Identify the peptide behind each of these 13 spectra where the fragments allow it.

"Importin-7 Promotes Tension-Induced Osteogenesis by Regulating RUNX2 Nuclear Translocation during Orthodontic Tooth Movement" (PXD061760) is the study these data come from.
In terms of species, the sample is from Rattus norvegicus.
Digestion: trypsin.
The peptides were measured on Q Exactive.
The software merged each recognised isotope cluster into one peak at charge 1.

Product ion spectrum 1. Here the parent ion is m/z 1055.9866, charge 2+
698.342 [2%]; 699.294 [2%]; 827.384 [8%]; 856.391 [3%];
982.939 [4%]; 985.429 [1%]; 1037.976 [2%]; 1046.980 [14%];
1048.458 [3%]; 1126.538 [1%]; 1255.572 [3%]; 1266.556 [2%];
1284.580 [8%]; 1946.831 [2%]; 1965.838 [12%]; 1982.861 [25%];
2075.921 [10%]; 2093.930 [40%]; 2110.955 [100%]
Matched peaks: 827.384 y8, 1126.538 y11, 1255.572 y12, 856.391 b7, 985.429 b8, 1284.580 b11, 982.939 b18++, 1965.838 y18-NH3, 1266.556 b11-H2O, 1946.831 b18-H2O, 1046.980 p-H2O++, 2110.955 p
Candidates, best first:
1. QAQQERDELADEIANSSGK with a sodium ion in place of a proton (+21.982 Da) (unlocalised), 40%

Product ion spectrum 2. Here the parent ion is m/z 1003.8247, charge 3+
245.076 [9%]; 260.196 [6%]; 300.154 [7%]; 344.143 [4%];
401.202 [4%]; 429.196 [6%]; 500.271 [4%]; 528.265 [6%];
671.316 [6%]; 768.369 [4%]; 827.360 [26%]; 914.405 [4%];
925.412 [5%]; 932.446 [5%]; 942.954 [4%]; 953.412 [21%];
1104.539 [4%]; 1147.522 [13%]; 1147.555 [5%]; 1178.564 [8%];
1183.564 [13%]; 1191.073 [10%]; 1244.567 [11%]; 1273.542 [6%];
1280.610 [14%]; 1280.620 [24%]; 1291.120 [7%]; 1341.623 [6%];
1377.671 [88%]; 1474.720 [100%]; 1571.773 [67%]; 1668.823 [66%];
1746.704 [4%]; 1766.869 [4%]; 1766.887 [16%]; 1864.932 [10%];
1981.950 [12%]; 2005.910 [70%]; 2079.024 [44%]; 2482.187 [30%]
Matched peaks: -
Candidates, best first: unknown

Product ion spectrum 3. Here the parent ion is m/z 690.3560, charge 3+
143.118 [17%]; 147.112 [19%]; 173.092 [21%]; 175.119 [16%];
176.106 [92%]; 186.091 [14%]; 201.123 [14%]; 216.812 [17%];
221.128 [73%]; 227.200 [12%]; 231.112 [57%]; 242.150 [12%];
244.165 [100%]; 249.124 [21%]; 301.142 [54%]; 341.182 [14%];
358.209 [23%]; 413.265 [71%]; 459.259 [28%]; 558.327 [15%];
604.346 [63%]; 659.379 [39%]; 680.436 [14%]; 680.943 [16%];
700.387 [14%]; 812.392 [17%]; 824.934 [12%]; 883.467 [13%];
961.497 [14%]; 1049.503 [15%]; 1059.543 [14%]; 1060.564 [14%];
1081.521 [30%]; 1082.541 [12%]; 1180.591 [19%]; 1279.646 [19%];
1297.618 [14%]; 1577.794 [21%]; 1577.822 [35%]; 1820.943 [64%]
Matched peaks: 147.112 y1, 244.165 y2, 358.209 y3, 459.259 y4, 558.327 y5, 659.379 y6, 1081.521 y10, 1180.591 y11, 1279.646 y12, 1577.822 y15, 824.934 y16++, 1820.943 y18, 961.497 y19++, 249.124 b2, 1297.618 b13, 341.182 y3-NH3, 231.112 b2-H2O, 221.128 a2, 173.092 internal TA, 201.123 internal TV, 242.150 internal IQ
Candidates, best first:
1. FTATAGIQVVGDDLTVTNPK plus a sodium ion in place of a proton (+21.982 Da), site not determined, 90%

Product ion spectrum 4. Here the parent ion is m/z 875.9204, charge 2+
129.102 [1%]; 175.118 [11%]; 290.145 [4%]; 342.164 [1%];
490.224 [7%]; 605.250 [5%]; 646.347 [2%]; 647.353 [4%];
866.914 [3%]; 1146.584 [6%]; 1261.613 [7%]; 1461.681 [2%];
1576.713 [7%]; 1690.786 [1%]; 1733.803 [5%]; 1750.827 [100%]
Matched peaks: 175.118 y1, 290.145 y2, 490.224 y4, 605.250 y5, 1146.584 b10, 1261.613 b11, 1461.681 b13, 1576.713 b14, 866.914 p-H2O++, 1750.827 p
Candidates, best first:
1. KIQALQQQADDAEDR and a sodium ion in place of a proton (+21.982 Da), position not fixed by the fragments, 40%

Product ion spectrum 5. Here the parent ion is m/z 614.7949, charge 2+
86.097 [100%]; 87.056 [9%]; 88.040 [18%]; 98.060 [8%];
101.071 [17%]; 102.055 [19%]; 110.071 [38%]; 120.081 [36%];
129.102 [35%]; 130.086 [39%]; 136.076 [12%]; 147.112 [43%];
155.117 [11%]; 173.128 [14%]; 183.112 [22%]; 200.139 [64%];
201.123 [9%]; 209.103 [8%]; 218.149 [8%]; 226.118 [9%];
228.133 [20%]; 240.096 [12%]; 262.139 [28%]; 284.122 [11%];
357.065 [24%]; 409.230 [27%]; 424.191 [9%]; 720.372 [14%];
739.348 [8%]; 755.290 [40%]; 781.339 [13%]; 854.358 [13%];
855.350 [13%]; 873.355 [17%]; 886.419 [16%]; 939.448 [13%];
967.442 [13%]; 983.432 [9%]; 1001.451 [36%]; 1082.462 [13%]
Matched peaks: 147.112 y1, 262.139 y2, 739.348 y6, 886.419 y7, 1001.451 y8, 228.133 b2, 755.290 b6, 854.358 b7, 967.442 b8, 1082.462 b9, 129.102 y1-H2O, 130.086 y1-NH3, 983.432 y8-H2O, 87.056 a1, 200.139 a2, 939.448 a8, 86.097 immonium L/I, 88.040 immonium D, 101.071 immonium Q, 120.081 immonium F
Candidates, best first:
1. NLDFQDVLDK plus a sodium ion in place of a proton (+21.982 Da), site not determined, 90%
Species: Rattus norvegicus

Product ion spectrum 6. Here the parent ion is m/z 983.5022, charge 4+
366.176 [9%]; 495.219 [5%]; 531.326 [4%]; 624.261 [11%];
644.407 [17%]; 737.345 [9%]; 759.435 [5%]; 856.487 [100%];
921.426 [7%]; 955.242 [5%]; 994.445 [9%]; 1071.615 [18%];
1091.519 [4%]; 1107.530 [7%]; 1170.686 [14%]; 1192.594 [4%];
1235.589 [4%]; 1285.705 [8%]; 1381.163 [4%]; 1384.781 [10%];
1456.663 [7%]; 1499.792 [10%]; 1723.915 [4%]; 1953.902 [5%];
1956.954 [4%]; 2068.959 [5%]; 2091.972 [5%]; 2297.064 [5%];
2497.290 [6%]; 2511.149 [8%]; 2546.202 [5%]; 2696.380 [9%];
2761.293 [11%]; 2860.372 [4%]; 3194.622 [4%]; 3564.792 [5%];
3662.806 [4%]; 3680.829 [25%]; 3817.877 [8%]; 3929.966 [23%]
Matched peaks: 531.326 y5, 644.407 y6, 759.435 y7, 856.487 y8, 1071.615 y10, 1170.686 y11, 1285.705 y12, 1384.781 y13, 1499.792 y14, 2497.290 y22, 2696.380 y24, 3194.622 y28, 3680.829 y32, 3817.877 y33, 366.176 b3, 495.219 b4, 624.261 b5, 737.345 b6, 994.445 b8, 1107.530 b9, 1235.589 b10, 2091.972 b17, 2761.293 b23, 1381.163 b23++, 2860.372 b24, 1723.915 y16-NH3, 3662.806 y32-H2O
Candidates, best first:
1. LHDEEIQELQAQIQEQHVQIDVDVSKPDLTAALR + a sodium ion in place of a proton (+21.982 Da) (site open), 90%
Species: Rattus norvegicus

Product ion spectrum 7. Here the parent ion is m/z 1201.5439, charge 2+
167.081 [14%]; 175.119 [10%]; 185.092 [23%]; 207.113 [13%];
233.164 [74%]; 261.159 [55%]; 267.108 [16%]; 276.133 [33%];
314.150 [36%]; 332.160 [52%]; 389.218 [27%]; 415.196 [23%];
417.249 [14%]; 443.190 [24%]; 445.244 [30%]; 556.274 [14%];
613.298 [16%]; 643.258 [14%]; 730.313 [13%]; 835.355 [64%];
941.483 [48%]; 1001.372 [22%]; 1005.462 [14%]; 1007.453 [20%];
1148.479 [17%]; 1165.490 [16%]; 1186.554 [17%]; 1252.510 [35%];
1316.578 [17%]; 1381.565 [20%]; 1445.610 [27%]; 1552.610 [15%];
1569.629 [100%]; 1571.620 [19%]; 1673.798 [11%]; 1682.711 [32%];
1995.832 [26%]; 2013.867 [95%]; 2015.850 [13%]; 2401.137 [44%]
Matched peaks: 185.092 b2, 332.160 b3, 445.244 b4, 1316.578 b12, 1445.610 b13, 167.081 b2-H2O, 314.150 b3-H2O, 417.249 a4
Candidates, best first:
1. PSFLGMESC(cam)GIHETTFNSIM(ox)K, 85%
PTMs: carbamidomethylation on C9 and oxidation on M20 | Precursor mass error: -0.8 ppm | Matched intensity: 18% | Cleavages seen: 5 of 20 | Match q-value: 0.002

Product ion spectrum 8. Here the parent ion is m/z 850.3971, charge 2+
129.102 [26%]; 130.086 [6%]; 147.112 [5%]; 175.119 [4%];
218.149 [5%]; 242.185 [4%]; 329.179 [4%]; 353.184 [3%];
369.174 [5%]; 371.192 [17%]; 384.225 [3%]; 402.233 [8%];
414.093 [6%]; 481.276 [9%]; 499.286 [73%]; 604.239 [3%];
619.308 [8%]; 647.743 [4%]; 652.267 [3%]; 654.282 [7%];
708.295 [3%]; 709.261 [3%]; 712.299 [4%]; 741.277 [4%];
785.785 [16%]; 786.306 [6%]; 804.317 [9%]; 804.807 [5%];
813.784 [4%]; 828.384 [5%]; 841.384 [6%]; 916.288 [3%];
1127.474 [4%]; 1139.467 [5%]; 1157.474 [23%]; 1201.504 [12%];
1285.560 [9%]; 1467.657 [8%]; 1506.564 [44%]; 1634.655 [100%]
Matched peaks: 147.112 y1, 218.149 y2, 402.233 y4, 242.185 b2, 499.286 b5, 1201.504 b11, 129.102 y1-H2O, 130.086 y1-NH3, 384.225 y4-H2O, 481.276 b5-H2O, 841.384 p-H2O++, 353.184 internal PPSA
Candidates, best first:
1. LKGEATVSFDDPPSAK plus a calcium ion in place of two protons (+37.947 Da), site not determined, 40%

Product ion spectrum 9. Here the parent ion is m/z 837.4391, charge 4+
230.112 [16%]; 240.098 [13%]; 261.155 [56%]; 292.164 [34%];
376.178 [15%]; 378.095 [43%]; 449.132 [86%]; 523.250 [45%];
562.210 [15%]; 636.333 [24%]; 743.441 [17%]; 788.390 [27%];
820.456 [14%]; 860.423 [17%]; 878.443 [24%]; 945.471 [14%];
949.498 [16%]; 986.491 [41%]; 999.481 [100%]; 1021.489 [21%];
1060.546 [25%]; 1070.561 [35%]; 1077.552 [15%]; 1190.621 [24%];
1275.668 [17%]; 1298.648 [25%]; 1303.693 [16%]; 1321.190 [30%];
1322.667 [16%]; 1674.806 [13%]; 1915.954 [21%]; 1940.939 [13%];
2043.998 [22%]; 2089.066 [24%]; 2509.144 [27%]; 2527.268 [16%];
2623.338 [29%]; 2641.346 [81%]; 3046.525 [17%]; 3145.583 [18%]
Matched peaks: 261.155 y2, 376.178 y3, 523.250 y4, 636.333 y5, 820.456 y7, 949.498 y8, 1077.552 y9, 1190.621 y10, 2089.066 y17, 2641.346 y22, 1321.190 y22++, 1915.954 b16, 2043.998 b17, 2527.268 b21, 1060.546 y9-NH3, 2623.338 y22-H2O, 292.164 internal YK
Candidates, best first:
1. SIVDYKPNLDLLEQQHQLIQEALIFDNK + a sodium ion in place of a proton (+21.982 Da) (site open), 40%

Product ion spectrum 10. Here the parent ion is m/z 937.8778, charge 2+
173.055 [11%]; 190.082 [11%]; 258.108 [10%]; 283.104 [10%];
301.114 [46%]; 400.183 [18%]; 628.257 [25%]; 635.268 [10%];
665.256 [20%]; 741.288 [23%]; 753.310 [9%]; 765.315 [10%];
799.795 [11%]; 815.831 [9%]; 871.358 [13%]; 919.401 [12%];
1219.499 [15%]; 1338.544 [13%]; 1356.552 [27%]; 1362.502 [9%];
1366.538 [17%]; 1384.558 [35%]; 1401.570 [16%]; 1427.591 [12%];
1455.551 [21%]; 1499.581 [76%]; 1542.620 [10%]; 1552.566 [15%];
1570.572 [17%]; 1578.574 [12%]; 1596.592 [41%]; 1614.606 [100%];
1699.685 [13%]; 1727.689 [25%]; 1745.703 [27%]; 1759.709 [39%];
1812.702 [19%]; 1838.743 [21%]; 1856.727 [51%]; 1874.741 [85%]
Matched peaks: 628.257 y5, 765.315 y6, 1759.709 y15, 173.055 b2, 301.114 b3, 400.183 b4, 1384.558 b12, 1499.581 b13, 1614.606 b14, 1727.689 b15, 871.358 y15-H2O++, 283.104 b3-H2O, 1366.538 b12-H2O, 741.288 b13-H2O++, 1596.592 b14-H2O, 1356.552 a12, 1874.741 p
Candidates, best first:
1. DGQVINETSQHHDDLE + a calcium ion in place of two protons (+37.947 Da) (site open), 90%
Species: Rattus norvegicus

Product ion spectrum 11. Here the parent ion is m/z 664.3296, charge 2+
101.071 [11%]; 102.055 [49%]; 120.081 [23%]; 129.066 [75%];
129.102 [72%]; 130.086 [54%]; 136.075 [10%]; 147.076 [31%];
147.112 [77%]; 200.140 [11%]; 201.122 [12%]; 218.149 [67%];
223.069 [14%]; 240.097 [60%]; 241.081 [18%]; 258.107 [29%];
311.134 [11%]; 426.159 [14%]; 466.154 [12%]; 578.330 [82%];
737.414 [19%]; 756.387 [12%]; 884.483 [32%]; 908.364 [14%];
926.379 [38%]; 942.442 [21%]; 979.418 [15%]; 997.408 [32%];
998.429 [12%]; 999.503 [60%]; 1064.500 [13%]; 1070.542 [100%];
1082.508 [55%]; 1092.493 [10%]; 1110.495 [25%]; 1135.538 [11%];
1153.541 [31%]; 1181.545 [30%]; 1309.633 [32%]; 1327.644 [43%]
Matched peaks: 147.112 y1, 218.149 y2, 737.414 y7, 884.483 y8, 999.503 y9, 1070.542 y10, 258.107 b2, 926.379 b8, 997.408 b9, 1110.495 b10, 1181.545 b11, 129.102 y1-H2O, 130.086 y1-NH3, 200.140 y2-H2O, 201.122 y2-NH3, 240.097 b2-H2O, 241.081 b2-NH3, 311.134 b3-H2O, 426.159 b4-H2O, 908.364 b8-H2O, 979.418 b9-H2O, 1092.493 b10-H2O, 102.055 a1, 1082.508 a10, 1153.541 a11, 1327.644 p, 223.069 internal E(na)A, 101.071 immonium Q, 120.081 immonium F
Candidates, best first:
1. EQADFAIEALAK plus a sodium ion in place of a proton (+21.982 Da), site not determined, 45%
2. EQADFALEALAK plus a sodium ion in place of a proton (+21.982 Da), site not determined, 45%
The I/L forms fit the peaks equally well.

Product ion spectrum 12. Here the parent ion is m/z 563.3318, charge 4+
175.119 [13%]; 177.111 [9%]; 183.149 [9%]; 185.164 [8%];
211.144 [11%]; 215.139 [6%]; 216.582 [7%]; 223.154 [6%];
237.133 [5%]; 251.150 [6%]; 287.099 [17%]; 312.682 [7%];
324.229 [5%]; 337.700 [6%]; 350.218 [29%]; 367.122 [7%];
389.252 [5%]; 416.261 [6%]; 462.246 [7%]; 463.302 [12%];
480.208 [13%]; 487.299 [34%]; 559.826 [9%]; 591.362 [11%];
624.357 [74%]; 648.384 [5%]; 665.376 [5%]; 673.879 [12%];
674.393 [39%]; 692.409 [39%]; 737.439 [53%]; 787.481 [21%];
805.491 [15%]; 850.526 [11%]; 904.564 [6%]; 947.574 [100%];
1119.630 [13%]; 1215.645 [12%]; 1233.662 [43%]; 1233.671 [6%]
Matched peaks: 175.119 y1, 416.261 y3, 487.299 y4, 624.357 y5, 312.682 y5++, 737.439 y6, 850.526 y7, 947.574 y8, 559.826 y10++, 1233.671 y11, 673.879 y12++, 350.218 b3, 463.302 b4, 591.362 b5, 692.409 b6, 805.491 b7, 904.564 b8, 674.393 b6-H2O, 337.700 b6-H2O++, 787.481 b7-H2O, 185.164 a2, 183.149 internal PL-CO, 211.144 internal PL, 215.139 internal TL, 223.154 internal HL-CO, 237.133 internal VH, 251.150 internal HL, 287.099 internal N(deam)GN, 324.229 internal PLL
Candidates, best first:
1. LVHLQTLVLN(deam)GNPLLHAQLR, 85%
2. LVHLQTLVLNGN(deam)PLLHAQLR, 15%
Too few site-determining ions to place the modification firmly.
PTMs: deamidation on N10 | Precursor mass error: -1.2 ppm | Matched intensity: 82% | Cleavages seen: 15 of 19 | Species: Rattus norvegicus

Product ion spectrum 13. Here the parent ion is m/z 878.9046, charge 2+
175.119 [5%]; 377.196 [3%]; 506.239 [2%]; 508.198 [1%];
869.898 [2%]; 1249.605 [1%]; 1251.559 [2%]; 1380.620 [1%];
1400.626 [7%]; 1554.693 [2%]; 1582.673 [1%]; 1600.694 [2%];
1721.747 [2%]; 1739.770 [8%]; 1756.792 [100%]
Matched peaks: 175.119 y1, 377.196 y3, 506.239 y4, 1249.605 y10, 1400.626 y11, 508.198 b4, 1251.559 b10, 1380.620 b11, 1582.673 b13, 1554.693 a13, 869.898 p-H2O++, 1756.792 p
Candidates, best first:
1. LQDEIQNMKEEMAR with a sodium ion in place of a proton (+21.982 Da) (unlocalised), 40%